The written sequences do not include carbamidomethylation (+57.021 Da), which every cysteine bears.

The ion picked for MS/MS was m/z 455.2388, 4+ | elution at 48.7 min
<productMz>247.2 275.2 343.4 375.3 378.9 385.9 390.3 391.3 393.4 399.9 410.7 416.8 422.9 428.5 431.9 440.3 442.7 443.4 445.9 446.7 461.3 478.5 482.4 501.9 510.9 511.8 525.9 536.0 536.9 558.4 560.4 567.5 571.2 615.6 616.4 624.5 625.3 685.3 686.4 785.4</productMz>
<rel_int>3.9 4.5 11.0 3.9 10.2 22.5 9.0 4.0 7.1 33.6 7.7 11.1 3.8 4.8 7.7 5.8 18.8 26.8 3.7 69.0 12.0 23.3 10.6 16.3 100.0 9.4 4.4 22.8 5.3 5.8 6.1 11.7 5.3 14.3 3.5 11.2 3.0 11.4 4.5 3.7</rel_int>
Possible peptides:
1) DKPVMNIGTIGHVDHGK, secure, 99%
Monoisotopic mass: 1816.9254 Da | Neutral mass: 1816.926 Da | Order taken from the database: D1-V4, G11-K17
Peak identities: y7^2 375.3; y8^2 431.9; y9^2 482.4; y10^2 510.9; y11^2 567.5; y12^2 624.5; y12^3 416.8; b4 440.3; b5 571.2; b6 685.3; b6^2 343.4; b7^2 399.9; b8^2 428.5; y10-H2O^2 501.9; y12-H2O^2 615.6; b6 isotope 686.4

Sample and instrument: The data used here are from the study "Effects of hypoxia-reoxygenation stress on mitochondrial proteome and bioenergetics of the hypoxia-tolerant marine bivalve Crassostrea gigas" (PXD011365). Sample origin: Magallana gigas. Conditions of this sample: material: gill mitochondria; extract: phosphoprotein-enriched mitochondrial proteins. Proteolysis: trypsin. Peptides were fragmented with CID. Fragment m/z values are accurate only to about 0.5.